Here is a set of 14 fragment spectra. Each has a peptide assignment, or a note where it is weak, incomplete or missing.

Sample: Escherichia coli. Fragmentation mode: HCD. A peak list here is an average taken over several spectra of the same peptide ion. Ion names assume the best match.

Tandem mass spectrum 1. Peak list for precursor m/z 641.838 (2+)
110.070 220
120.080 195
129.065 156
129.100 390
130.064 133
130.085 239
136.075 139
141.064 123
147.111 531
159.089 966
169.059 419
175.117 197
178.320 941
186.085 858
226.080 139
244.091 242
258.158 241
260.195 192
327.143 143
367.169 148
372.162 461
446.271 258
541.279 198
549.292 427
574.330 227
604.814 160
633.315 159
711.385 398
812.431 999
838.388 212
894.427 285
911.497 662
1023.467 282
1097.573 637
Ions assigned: 147.111 -> y1 | 260.195 -> y2 | 446.271 -> y3 | 574.330 -> y4 | 711.385 -> y5 | 812.431 -> y6 | 911.497 -> y7 | 1097.573 -> y8 | 549.292 -> y8 2+ | 186.085 -> b2 | 372.162 -> b3 | 1023.467 -> b8 | 129.100 -> y1-H2O | 130.085 -> y1-NH3 | 169.059 -> b2-NH3 | 633.315 -> precursor-NH3 2+ | 367.169 -> internal THQ | 110.070 -> immonium H | 159.089 -> immonium W
Likeliest peptide: GQWVTHQWLK
Assignment confidence: 99%

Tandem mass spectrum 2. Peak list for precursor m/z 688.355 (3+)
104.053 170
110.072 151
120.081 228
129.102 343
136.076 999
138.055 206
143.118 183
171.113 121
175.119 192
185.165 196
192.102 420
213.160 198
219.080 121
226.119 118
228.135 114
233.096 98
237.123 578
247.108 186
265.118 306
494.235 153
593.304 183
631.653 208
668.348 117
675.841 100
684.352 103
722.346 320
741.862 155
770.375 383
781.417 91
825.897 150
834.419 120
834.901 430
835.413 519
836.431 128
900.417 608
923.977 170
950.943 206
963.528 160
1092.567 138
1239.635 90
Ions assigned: 175.119 -> y1 | 668.348 -> y5 | 834.419 -> y13 2+ | 631.653 -> y15 3+ | 171.113 -> b2 | 143.118 -> a2 | 110.072 -> immonium H | 120.081 -> immonium F
Likeliest peptide: GLPQHLFESLC(cam)IDHLQR
Assignment confidence: 90%

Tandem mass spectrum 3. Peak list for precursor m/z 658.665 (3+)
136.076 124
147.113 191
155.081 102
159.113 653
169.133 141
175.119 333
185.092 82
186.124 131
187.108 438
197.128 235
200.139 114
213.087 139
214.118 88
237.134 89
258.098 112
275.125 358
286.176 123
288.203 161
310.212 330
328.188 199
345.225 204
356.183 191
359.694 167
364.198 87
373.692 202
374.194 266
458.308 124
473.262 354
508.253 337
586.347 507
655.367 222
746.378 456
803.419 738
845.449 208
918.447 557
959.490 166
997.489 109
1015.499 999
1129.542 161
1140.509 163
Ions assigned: 175.119 -> y1 | 288.203 -> y2 | 345.225 -> y3 | 458.308 -> y4 | 803.419 -> y7 | 918.447 -> y8 | 1015.499 -> y9 | 508.253 -> y9 2+ | 1129.542 -> y10 | 275.125 -> b2 | 374.194 -> b3 | 473.262 -> b4 | 237.134 -> b4 2+ | 586.347 -> b5 | 746.378 -> b6 | 373.692 -> b6 2+ | 845.449 -> b7 | 959.490 -> b8 | 997.489 -> y9-H2O | 356.183 -> b3-H2O | 185.092 -> internal PD-CO | 186.124 -> internal VN-CO | 213.087 -> internal PD | 214.118 -> internal VN
Likeliest peptide: HHVVLC(cam)VNPDGC(cam)QLGLR
Assignment confidence: 99%

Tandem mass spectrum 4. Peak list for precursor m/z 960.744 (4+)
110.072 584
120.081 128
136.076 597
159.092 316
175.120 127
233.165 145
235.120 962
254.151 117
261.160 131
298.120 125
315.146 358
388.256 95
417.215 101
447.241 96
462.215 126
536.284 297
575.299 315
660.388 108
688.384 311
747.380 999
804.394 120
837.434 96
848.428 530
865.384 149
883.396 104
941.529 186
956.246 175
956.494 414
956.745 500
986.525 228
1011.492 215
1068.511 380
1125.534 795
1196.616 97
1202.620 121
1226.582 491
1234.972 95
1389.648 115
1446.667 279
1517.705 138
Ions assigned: 388.256 -> y4 | 986.525 -> y26 3+ | 1202.620 -> y32 3+ | 1234.972 -> y33 3+ | 235.120 -> b2 | 883.396 -> b8 | 941.529 -> y17-H2O 2+ | 865.384 -> b8-H2O | 956.246 -> precursor-H2O 4+ | 956.494 -> precursor-NH3 4+ | 417.215 -> internal ALMT | 110.072 -> immonium H | 120.081 -> immonium F | 956.745 -> precursor-NH3 4+ isotope
Likeliest peptide: HPTFVEGDIRNEALMTEILHDHAIDTVIHFAGLK
Assignment confidence: 60%
Lower-ranked matches: other 40%

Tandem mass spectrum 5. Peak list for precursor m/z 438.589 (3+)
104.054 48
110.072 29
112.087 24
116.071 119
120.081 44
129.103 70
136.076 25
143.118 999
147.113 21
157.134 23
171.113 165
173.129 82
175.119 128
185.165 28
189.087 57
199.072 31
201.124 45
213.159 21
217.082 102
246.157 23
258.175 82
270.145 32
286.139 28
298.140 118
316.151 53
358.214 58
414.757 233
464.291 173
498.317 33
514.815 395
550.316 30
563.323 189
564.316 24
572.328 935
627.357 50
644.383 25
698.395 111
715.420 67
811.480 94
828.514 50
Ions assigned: 175.119 -> y1 | 246.157 -> y2 | 258.175 -> y4 2+ | 644.383 -> y5 | 715.420 -> y6 | 358.214 -> y6 2+ | 828.514 -> y7 | 414.757 -> y7 2+ | 464.291 -> y8 2+ | 514.815 -> y9 2+ | 572.328 -> y10 2+ | 171.113 -> b2 | 286.139 -> b3 | 498.317 -> y4-NH3 | 627.357 -> y5-NH3 | 698.395 -> y6-NH3 | 811.480 -> y7-NH3 | 563.323 -> y10-H2O 2+ | 143.118 -> a2 | 173.129 -> internal TV-CO | 185.165 -> internal VL-CO | 189.087 -> internal DT-CO | 199.072 -> internal DT-H2O | 201.124 -> internal TV | 213.159 -> internal VL | 217.082 -> internal DT | 298.140 -> internal DTV-H2O | 316.151 -> internal DTV | 112.087 -> immonium R-NH3
Likeliest peptide: GIDTVLAELRAR
Assignment confidence: 99%

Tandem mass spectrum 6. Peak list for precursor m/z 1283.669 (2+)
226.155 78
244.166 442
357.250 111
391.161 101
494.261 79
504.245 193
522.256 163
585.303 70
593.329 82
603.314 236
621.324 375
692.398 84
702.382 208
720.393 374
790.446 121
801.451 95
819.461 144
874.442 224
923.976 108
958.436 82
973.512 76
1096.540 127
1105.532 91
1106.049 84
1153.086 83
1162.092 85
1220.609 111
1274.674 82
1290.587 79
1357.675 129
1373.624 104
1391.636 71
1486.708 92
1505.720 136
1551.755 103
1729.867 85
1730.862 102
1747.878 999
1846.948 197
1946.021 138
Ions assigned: 244.166 -> y2 | 357.250 -> y3 | 790.446 -> y7 | 1220.609 -> y11 | 1357.675 -> y12 | 1551.755 -> y14 | 1747.878 -> y16 | 874.442 -> y16 2+ | 1846.948 -> y17 | 923.976 -> y17 2+ | 1946.021 -> y18 | 973.512 -> y18 2+ | 522.256 -> b5 | 621.324 -> b6 | 720.393 -> b7 | 819.461 -> b8 | 1162.092 -> b22 2+ | 226.155 -> y2-H2O | 1729.867 -> y16-H2O | 1730.862 -> y16-NH3 | 391.161 -> b4-H2O | 504.245 -> b5-H2O | 603.314 -> b6-H2O | 702.382 -> b7-H2O | 801.451 -> b8-H2O | 1096.540 -> b21-H2O 2+ | 1153.086 -> b22-H2O 2+ | 494.261 -> a5 | 593.329 -> a6 | 692.398 -> a7 | 1274.674 -> precursor-H2O 2+
Likeliest peptide: GYTSLVVVPVGHHSVEDFNATLPK
Assignment confidence: 90%

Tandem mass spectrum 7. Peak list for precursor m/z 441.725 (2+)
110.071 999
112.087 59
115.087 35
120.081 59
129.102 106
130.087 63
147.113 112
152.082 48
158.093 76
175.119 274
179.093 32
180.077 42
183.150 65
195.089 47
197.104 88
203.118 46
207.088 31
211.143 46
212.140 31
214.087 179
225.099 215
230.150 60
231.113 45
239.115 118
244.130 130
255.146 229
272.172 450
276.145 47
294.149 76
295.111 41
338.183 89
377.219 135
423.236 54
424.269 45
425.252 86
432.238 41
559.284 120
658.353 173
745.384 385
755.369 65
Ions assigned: 175.119 -> y1 | 272.172 -> y2 | 559.284 -> y5 | 658.353 -> y6 | 745.384 -> y7 | 225.099 -> b2 | 158.093 -> y1-NH3 | 255.146 -> y2-NH3 | 207.088 -> b2-H2O | 197.104 -> a2 | 110.071 -> immonium H | 112.087 -> immonium R-NH3
Likeliest peptide: HSVSAEPR
Assignment confidence: 99%

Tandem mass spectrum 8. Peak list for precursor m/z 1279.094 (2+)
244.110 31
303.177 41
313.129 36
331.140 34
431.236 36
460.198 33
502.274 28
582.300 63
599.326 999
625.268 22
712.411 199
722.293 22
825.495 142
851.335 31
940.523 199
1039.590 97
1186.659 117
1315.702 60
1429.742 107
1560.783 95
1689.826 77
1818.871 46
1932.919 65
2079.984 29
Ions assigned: 303.177 -> y2 | 431.236 -> y3 | 502.274 -> y4 | 599.326 -> y5 | 712.411 -> y6 | 825.495 -> y7 | 940.523 -> y8 | 1039.590 -> y9 | 1186.659 -> y10 | 1315.702 -> y11 | 1429.742 -> y12 | 1560.783 -> y13 | 1689.826 -> y14 | 1818.871 -> y15 | 1932.919 -> y16 | 2079.984 -> y17 | 244.110 -> b2 | 331.140 -> b3 | 582.300 -> y5-NH3 | 313.129 -> b3-H2O | 460.198 -> b4-H2O | 722.293 -> b6-NH3 | 851.335 -> b7-NH3
Likeliest peptide: GWSFFNEEMNEFVDLLPAQQR
Assignment confidence: 99%

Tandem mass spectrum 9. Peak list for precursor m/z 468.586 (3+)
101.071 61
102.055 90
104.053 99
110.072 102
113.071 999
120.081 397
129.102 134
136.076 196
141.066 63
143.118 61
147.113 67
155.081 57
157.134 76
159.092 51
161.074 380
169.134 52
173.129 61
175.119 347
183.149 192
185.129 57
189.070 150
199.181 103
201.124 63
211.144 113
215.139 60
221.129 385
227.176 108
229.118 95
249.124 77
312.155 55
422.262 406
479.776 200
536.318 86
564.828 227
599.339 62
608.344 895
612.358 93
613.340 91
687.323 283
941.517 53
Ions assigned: 175.119 -> y1 | 422.262 -> y7 2+ | 479.776 -> y8 2+ | 536.318 -> y9 2+ | 564.828 -> y10 2+ | 608.344 -> y11 2+ | 189.070 -> b2 | 612.358 -> y5-NH3 | 941.517 -> y8-NH3 | 599.339 -> y11-H2O 2+ | 161.074 -> a2 | 157.134 -> internal AL-CO | 185.129 -> internal AL | 201.124 -> internal LD-CO | 215.139 -> internal TL | 229.118 -> internal LD | 104.053 -> immonium M
Likeliest peptide: GMSGLDTLNALRR
Assignment confidence: 99%

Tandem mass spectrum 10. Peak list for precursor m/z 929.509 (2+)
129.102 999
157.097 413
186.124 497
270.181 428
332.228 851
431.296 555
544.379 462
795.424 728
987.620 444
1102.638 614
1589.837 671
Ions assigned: 332.228 -> y3 | 431.296 -> y4 | 544.379 -> y5 | 987.620 -> y10 | 1102.638 -> y11 | 157.097 -> b2 | 270.181 -> b3 | 129.102 -> a2 | 186.124 -> internal GK
Likeliest peptide: GVLPTC(cam)QDTGTAIIVGKK
Assignment confidence: 90%

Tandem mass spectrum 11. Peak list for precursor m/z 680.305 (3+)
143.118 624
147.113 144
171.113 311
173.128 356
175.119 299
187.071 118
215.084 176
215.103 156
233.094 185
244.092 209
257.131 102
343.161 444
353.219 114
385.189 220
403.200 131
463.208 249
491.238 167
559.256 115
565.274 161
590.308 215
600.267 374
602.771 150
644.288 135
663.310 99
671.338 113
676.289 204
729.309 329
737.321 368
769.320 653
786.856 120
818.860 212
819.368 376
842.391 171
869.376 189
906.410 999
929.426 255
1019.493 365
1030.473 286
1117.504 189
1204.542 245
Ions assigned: 175.119 -> y1 | 463.208 -> y3 | 600.267 -> y4 | 729.309 -> y5 | 842.391 -> y6 | 929.426 -> y7 | 1030.473 -> y8 | 1117.504 -> y9 | 559.256 -> y9 2+ | 1204.542 -> y10 | 602.771 -> y10 2+ | 676.289 -> y11 2+ | 769.320 -> y13 2+ | 818.860 -> y14 2+ | 869.376 -> y15 2+ | 171.113 -> b2 | 403.200 -> b4 | 644.288 -> y11-CH4SO 2+ | 737.321 -> y13-CH4SO 2+ | 786.856 -> y14-CH4SO 2+ | 385.189 -> b4-H2O | 143.118 -> a2 | 187.071 -> internal GE | 215.084 -> internal MT-H2O | 233.094 -> internal MT | 819.368 -> y14 2+ isotope
Likeliest peptide: GLMTVGEM(ox)SSTSLEHC(cam)QR
Assignment confidence: 99%

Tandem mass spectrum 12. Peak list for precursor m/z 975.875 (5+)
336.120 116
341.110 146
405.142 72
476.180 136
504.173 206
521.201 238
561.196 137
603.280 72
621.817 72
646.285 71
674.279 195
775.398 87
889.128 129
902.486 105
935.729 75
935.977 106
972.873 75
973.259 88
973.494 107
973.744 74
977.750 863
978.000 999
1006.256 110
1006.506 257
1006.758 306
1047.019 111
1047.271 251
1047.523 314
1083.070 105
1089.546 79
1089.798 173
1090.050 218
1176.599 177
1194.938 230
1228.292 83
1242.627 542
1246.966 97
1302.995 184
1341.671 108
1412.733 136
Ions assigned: 902.486 -> y8 | 1242.627 -> y11 | 621.817 -> y11 2+ | 1412.733 -> y13 | 775.398 -> y14 2+ | 1083.070 -> y19 2+ | 1194.938 -> y32 3+ | 1246.966 -> y34 3+ | 1302.995 -> y36 3+ | 336.120 -> b3 | 521.201 -> b5 | 504.173 -> b5-NH3 | 561.196 -> b6-NH3 | 674.279 -> b7-NH3
Likeliest peptide: GYDNAGLYDPAGVGGTHVMYVLHHADKPNLYHGLPENPEISETVK
Assignment confidence: 60%
Lower-ranked matches: other 40%

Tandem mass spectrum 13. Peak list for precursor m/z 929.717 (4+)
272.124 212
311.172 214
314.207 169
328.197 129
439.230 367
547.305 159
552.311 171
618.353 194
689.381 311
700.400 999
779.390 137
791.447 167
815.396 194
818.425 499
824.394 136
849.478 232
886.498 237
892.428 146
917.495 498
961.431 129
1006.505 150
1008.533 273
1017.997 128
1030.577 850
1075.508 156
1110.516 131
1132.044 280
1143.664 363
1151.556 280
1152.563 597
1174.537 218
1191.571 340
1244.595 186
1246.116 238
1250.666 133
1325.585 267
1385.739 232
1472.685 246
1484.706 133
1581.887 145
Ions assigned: 700.400 -> y6 | 886.498 -> y8 | 1484.706 -> b13 | 961.431 -> b17 2+ | 1017.997 -> b18 2+ | 1132.044 -> b20 2+ | 1246.116 -> b22 2+ | 314.207 -> internal TLV
Likeliest peptide: GVSFEIEHVEKDNPPQDLIDLN(deam)PNQSVPTLVDR
Assignment confidence: 50%
Lower-ranked matches: GVSFEIEHVEKDNPPQDLIDLNPN(deam)QSVPTLVDR 10%; other 40%
Same sequence; the site is what is uncertain.

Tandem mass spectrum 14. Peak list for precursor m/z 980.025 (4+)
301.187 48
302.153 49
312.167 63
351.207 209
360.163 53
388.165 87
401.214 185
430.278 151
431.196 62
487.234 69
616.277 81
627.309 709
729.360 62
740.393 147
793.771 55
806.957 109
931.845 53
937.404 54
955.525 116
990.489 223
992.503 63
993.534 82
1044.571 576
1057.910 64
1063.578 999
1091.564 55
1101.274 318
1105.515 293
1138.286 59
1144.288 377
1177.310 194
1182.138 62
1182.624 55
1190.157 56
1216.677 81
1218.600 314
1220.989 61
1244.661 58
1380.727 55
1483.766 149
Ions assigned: 430.278 -> y4 | 351.207 -> y6 2+ | 806.957 -> y14 2+ | 1063.578 -> y18 2+ | 1190.157 -> y21 2+ | 793.771 -> y21 3+ | 931.845 -> y25 3+ | 955.525 -> y26 3+ | 1044.571 -> y29 3+ | 1101.274 -> y31 3+ | 1144.288 -> y32 3+ | 1177.310 -> y33 3+ | 1220.989 -> y34 3+ | 1244.661 -> y35 3+ | 388.165 -> b4 | 487.234 -> b5 | 616.277 -> b6 | 729.360 -> b7 | 302.153 -> internal AMV | 360.163 -> internal MVE | 431.196 -> internal AMVE
Likeliest peptide: GQAMVEIGPGLAALTEPVGERLDQLTVIELDRDLAAR
Assignment confidence: 90%